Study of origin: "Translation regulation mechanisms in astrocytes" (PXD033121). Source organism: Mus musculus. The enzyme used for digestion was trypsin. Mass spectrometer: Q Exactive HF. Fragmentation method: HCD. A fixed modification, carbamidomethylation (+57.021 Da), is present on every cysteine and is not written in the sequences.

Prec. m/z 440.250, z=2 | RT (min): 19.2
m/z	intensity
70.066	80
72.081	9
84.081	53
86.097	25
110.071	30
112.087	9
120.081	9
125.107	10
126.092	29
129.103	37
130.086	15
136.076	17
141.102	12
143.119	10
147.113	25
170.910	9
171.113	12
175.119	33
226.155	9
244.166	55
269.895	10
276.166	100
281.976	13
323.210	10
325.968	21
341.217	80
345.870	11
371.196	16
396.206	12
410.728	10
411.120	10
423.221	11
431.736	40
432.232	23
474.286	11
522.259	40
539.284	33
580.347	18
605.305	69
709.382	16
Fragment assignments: 147.113: y1; 244.166: y2; 341.217: y3; 580.347: y6; 709.382: y7; 171.113: b1; 371.196: b3; 539.284: b5; 129.103: y1-H2O; 130.086: y1-NH3; 226.155: y2-H2O; 323.210: y3-H2O; 522.259: b5-NH3; 143.119: a1; 431.736: p-NH3^2; 70.066: immonium P; 84.081: immonium K-NH3
Peptide: [Acetyl]-KEAPAPPK, very likely
Monoisotopic mass: 878.4862 Da
Cleavages seen: 6 of 7
From protein: Large ribosomal subunit protein uL23 (Rpl23a, P62751)
Taxon: Mus musculus
Observed mass: 878.485 Da
Stretches of unproven order: P4-A5